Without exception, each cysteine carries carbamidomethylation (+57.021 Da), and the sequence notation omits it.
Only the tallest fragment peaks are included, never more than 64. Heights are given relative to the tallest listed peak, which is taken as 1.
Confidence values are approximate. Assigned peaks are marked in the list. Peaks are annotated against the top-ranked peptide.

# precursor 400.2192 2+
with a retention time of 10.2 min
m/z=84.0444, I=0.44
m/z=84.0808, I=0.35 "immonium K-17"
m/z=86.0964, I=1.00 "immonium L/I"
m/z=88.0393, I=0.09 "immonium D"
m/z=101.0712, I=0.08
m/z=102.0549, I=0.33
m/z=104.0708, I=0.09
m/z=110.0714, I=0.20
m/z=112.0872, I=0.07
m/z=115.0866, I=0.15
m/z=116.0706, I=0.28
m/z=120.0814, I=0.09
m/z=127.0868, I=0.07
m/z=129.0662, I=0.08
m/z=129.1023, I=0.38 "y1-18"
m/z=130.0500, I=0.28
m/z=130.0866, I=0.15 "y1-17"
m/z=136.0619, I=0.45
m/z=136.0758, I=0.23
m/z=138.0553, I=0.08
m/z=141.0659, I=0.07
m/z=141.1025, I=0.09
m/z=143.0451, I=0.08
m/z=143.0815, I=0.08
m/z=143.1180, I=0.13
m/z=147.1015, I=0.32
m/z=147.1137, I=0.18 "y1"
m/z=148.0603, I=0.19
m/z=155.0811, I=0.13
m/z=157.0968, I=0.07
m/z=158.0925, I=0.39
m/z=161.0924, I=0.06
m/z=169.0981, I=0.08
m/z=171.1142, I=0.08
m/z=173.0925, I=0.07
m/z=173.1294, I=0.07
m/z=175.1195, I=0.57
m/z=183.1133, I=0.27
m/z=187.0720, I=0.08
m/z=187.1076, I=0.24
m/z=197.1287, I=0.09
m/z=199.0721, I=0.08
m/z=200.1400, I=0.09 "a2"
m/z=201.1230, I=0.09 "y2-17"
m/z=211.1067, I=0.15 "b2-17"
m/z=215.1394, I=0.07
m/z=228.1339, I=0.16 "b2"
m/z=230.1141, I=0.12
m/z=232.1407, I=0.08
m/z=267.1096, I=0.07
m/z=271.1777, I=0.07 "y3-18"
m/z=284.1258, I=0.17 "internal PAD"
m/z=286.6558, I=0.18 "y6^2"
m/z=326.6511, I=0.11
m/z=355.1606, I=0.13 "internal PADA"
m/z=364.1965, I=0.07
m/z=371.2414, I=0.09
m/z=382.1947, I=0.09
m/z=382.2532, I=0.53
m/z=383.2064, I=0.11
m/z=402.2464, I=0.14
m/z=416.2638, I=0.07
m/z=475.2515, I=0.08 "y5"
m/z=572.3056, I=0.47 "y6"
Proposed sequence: LNPADAAK
Chance of being right: 90%
Mods: none | Chemical formula: C34H58N10O12 | Calculated mass: 798.4236 Da | Backbone bonds with an ion: 3 of 7 | Protein: NADH-quinone oxidoreductase subunit G (nuoG, Q8XCX2) | Residues: 842-849 | Organism: Escherichia coli | Residues whose order the peaks leave open: L1-N2, A4-A7

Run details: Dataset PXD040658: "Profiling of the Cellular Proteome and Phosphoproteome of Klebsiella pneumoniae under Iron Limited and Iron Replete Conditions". Organism: Escherichia coli. Sample details: strain: ATCC 700721; material: cells; treatment: iron replete (10 µM FeSO4); medium: M9 minimal medium; extract: phosphopeptide enrichment (TiO2). Enzyme: trypsin. The instrument in this experiment was Orbitrap Exploris 240; ions were fragmented by HCD.